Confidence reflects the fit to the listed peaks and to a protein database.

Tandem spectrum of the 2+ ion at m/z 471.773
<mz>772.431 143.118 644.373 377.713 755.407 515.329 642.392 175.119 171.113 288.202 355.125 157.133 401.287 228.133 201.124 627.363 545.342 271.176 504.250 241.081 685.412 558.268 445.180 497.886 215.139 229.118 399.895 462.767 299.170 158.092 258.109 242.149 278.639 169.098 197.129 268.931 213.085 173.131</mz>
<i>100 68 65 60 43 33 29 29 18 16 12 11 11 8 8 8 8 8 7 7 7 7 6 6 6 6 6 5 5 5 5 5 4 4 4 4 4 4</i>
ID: GLQENLLR
Conf.: confident
Theoretical neutral mass: 941.5294 Da; Matched intensity: 76%; Termini: one end was not made by the enzyme; Stretches of unproven order: G1-L2
Ion assignments: 175.119 = y(1) +R, 288.202 = y(2) +L, 401.287 = y(3) +L, 515.329 = y(4) +N, 644.373 = y(5) +E, 772.431 = y(6) +Q, 171.113 = b(2) +GL, 299.170 = b(3) +Q, 158.092 = y(1)-NH3, 755.407 = y(6)-NH3, 377.713 = y(6)-H2O^2, 143.118 = a(2), 271.176 = a(3), 462.767 = precursor-H2O^2, 228.133 = int. NL, 242.149 = int. LQ, 258.109 = int. QE

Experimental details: The sample under study is from Arabidopsis thaliana. The proteins had been digested by trypsin.